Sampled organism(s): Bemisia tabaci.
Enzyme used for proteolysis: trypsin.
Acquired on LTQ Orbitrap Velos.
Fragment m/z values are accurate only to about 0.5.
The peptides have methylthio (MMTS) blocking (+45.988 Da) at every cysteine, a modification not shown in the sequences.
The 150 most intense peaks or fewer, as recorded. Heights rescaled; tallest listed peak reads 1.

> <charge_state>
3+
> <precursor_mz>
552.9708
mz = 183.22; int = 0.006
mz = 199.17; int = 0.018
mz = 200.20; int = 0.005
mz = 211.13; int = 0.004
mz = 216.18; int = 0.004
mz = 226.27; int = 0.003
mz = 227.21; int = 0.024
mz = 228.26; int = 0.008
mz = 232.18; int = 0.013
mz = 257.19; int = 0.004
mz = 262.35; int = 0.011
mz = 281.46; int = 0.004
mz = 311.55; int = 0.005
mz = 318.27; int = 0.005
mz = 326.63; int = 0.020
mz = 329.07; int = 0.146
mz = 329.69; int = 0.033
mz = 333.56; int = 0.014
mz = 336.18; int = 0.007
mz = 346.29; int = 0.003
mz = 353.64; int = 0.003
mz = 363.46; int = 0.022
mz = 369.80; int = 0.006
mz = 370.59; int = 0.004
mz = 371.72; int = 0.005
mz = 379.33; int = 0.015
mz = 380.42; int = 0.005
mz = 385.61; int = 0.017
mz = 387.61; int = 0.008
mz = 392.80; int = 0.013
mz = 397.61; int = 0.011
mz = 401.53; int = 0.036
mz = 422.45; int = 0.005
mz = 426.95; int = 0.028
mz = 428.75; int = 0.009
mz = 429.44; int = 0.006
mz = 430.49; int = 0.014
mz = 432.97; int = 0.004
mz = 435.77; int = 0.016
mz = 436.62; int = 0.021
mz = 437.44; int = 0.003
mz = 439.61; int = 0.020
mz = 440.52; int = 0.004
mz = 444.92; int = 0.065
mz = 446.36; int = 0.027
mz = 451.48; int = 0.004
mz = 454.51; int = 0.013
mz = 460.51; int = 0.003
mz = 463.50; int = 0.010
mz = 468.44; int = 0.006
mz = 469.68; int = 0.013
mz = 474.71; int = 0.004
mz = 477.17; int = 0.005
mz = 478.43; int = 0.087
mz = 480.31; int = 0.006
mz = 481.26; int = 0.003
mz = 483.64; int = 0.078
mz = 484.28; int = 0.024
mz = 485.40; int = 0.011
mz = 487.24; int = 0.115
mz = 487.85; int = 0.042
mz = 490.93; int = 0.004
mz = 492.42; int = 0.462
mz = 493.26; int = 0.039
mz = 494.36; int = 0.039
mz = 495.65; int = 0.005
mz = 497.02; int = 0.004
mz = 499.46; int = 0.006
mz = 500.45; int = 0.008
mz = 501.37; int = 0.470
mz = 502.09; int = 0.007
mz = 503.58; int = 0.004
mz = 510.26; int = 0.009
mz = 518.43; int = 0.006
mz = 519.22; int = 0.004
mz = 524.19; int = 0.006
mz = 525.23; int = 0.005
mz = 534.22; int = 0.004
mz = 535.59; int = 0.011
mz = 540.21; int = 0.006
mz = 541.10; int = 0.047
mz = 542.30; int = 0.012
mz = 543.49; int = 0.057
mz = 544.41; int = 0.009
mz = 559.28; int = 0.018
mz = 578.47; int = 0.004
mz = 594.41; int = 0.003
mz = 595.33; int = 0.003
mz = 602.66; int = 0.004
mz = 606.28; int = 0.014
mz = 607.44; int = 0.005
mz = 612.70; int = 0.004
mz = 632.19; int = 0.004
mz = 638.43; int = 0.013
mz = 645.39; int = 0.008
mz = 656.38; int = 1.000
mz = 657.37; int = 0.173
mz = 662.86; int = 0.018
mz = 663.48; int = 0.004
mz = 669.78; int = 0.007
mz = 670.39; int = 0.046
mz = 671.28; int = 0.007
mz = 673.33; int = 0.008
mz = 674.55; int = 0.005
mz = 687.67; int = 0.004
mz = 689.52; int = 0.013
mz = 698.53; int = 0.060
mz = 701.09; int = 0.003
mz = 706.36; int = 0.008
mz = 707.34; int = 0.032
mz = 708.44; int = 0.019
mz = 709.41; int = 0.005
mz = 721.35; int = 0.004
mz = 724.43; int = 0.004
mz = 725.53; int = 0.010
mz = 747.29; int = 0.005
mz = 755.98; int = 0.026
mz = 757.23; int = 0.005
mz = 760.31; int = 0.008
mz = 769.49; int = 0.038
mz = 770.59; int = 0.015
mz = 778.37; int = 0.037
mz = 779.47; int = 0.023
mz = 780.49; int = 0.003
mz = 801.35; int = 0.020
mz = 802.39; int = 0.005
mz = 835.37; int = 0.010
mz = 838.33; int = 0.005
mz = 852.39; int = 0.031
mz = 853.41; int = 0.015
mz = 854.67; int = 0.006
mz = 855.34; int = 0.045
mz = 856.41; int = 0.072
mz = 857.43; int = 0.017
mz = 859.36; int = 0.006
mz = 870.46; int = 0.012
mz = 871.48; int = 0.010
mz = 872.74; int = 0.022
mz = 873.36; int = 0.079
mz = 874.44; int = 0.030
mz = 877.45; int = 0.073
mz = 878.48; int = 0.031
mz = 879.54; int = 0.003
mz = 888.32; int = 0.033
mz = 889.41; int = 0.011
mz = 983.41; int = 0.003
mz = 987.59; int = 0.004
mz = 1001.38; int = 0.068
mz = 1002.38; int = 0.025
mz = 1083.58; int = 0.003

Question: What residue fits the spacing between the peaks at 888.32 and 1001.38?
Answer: For a gap of 113.06, the match is leucine or isoleucine (L/I), with residue mass 113.08.

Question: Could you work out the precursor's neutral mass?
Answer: The m/z less the proton mass (1.00728), all multiplied by 3, is 1655.891 Da.

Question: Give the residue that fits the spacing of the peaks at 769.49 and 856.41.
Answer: A difference of 86.92 is observed; it matches serine (S), residue mass 87.03.

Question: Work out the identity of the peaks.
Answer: y6 2+ = 329.07, b9 2+ = 444.92, y4 = 446.36, b5 = 484.28, b5 isotope = 485.40, b10-H2O 2+ = 492.42, y9 2+ = 494.36, b10 2+ = 501.37, y6 = 656.38, y6 isotope = 657.37, b7 = 670.39, b7 isotope = 671.28, b14 2+ = 698.53, y7 = 769.49, y7 isotope = 770.59, b8 = 801.35, b8 isotope = 802.39, y8 = 856.41, y8 isotope = 857.43, b9 = 888.32, b9 isotope = 889.41, b10 = 1001.38, b10 isotope = 1002.38

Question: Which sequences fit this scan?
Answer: KQGGLGEMSIPLLADK
Est. probability: 99%

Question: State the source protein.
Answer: thioredoxin-dependent peroxiredoxin (BEMITA_LOCUS5093, A0A9P0CB07), residues 89 to 104.

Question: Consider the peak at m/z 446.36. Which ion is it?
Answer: Identity of m/z 446.36: y4 - the last 4 residues (LADK), charge 1+.

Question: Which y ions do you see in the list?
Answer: y4, y6, y7, y8 and y9.

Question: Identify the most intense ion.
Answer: m/z 656.38: y6, the last 6 residues (PLLADK), charge 1+.